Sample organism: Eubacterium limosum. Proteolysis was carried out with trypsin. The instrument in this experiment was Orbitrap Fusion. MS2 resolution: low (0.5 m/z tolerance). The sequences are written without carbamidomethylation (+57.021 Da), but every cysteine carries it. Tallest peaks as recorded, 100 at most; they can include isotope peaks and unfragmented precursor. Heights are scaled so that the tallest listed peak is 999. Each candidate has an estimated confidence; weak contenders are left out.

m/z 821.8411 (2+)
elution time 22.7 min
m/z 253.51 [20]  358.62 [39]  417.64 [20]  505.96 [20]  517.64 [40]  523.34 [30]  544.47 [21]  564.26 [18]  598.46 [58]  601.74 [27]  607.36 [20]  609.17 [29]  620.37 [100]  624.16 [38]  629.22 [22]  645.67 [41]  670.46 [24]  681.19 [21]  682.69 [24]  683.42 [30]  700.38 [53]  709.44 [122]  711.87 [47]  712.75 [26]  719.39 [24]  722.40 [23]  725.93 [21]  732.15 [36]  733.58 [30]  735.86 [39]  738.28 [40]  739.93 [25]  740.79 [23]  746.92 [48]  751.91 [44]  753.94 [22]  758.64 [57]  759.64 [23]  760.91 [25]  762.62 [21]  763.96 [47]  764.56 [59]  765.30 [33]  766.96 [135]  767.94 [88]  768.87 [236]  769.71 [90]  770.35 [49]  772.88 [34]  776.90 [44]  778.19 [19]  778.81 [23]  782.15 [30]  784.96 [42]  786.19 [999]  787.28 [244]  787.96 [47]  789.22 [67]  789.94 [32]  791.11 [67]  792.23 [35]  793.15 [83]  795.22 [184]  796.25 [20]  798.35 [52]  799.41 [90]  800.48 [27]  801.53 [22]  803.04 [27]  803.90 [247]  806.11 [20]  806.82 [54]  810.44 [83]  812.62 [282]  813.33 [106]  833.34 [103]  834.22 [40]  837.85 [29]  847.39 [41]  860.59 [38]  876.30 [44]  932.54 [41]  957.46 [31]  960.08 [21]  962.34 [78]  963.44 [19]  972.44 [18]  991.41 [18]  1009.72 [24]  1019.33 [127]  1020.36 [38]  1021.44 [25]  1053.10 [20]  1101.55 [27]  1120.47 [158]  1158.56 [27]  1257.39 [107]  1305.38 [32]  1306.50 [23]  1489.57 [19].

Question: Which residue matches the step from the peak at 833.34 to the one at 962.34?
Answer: They sit 129.00 apart, and that matches glutamate (E) (residue mass 129.04).

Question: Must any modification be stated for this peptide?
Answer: No, none.

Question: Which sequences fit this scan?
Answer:
1. GPACHTGETSCFYR - 99%

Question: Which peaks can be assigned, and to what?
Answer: p-H2O(2+) (812.62) | y9 (1120.47) | y8 (1019.33) | y11(2+) (709.44) | y10 (1257.39) | y6 (833.34) | y10-H2O(2+) (620.37) | b8 (810.44) | y13(2+) (793.15) | y7 (962.34) | y6 13C (834.22) | y8 13C (1020.36) | b6 (624.16) | b12 (1305.38) | b12 13C (1306.50) | y10(2+) (629.22) | b7 (681.19) | y7 13C (963.44)

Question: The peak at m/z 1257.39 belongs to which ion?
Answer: m/z 1257.39 = y10; the last 10 residues (HTGETSCFYR), charge 1+.